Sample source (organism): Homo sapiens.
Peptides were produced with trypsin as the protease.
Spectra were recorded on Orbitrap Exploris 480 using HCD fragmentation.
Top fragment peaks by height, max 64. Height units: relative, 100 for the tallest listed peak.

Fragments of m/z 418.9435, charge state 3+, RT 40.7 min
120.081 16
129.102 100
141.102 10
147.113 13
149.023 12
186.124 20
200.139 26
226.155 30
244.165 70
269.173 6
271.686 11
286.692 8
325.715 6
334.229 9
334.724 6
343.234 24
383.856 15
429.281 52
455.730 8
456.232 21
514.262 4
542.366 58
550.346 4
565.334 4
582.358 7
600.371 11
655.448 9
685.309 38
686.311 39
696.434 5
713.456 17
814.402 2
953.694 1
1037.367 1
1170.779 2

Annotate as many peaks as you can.
  147.113 y1
  244.165 y2
  429.281 y4
  542.366 y5
  271.686 y5^2
  655.448 y6
  129.102 b2^2
  600.371 b5
  713.456 b6
  226.155 y2-18
  582.358 b5-18
  696.434 b6-17
  186.124 internal GK

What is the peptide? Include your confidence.
KKELTLLGKPK (near certain)

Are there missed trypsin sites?
2 (after K1 and K2).

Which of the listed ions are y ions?
y1, y2, y4, y5 and y6.